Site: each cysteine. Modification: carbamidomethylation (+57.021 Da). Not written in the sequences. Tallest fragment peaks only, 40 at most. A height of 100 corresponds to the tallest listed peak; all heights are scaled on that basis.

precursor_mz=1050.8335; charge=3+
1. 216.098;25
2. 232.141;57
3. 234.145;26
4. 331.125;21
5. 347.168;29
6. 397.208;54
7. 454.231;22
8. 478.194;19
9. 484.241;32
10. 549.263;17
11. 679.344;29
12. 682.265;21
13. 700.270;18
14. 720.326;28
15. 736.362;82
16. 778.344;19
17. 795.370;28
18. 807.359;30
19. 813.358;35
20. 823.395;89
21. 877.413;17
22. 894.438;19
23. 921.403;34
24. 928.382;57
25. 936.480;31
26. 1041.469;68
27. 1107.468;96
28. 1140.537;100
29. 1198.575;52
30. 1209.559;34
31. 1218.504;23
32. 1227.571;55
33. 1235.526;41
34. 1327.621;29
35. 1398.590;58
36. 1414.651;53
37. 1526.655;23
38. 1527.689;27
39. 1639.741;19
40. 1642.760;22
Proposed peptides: {"DHQTSMIDLVSPALDLSEFDISGPQGYSK": 0.99}
Modified residues: none | Mass error: -2.4 ppm | Intensity explained: 57% | Bonds covered: 17 of 28 | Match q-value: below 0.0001 | Protein match: Alpha-2-macroglobulin (GPY51_03110, A0A6L9JFV4) | Protein's organism: Photorhabdus laumondii | Observed mass: 3149.479 Da
Peak assignments:
b10	1140.537
y8	823.395
y7	736.362
b9	1041.469
b8	928.382
b11	1227.571
y3	397.208
y13	1414.651
y11	1198.575
b7	813.358
b11-H2O	1209.559
y9	936.480
y12	1327.621
y6	679.344
y2	234.145
y15	1642.760
y4	454.231
b6-H2O	682.265
b6	700.270

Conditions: Taxon: Photorhabdus laumondii. Proteins were digested with trypsin. For these measurements the instrument was Q Exactive.